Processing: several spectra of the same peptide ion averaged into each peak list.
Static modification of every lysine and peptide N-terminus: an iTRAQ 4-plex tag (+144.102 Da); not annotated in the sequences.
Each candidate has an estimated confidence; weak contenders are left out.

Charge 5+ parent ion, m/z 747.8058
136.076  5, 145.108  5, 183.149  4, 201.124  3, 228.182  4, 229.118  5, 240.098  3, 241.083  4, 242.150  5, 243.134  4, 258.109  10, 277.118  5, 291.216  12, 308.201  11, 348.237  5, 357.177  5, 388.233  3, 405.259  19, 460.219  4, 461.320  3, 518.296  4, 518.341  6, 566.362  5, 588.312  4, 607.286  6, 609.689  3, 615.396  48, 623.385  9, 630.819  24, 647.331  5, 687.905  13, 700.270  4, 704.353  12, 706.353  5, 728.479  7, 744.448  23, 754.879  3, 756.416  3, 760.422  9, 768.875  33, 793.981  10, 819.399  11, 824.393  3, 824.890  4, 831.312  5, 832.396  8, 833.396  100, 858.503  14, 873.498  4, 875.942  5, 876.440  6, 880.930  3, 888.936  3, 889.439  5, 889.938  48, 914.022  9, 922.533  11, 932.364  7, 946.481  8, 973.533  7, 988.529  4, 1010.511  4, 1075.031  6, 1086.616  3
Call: SLNESVSRQDFEELIQEVIENMKIPINK
Probability: 0.99
Modifications: only the fixed ones
Chemical formula: C155[13C]9H272N41[15N]3O52S
Fragment assignments: intact tag (145.11), internal EV-CO (201.12), internal EV (229.12), internal QE-H2O (240.10), internal IQ (242.15), internal EL (243.13), internal QE (258.11), internal FE (277.12), y1 (291.22), y4 2+ (308.20), internal LNE (357.18), y2-NH3 (388.23), y2 (405.26), internal NMK (518.30), y3 (518.34), y7 2+ (566.36), b4 (588.31), y4 (615.40), y8 2+ (623.39), b10 2+ (630.82), internal ENMK (647.33), y9 2+ (687.91), b11 2+ (704.35), y5 (728.48), y10 2+ (744.45), b12 2+ (768.88), y11 2+ (793.98), b13-H2O 2+ (824.39), b13-NH3 2+ (824.89), b13 2+ (833.40), y12 2+ (858.50), b14-H2O 2+ (880.93), b14 2+ (889.94), y13-NH3 2+ (914.02), y13 2+ (922.53), b15 2+ (946.48), b16 2+ (1010.51), b17 2+ (1075.03)

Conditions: The sample comes from Plasmodium falciparum. Fragmentation was carried out by HCD.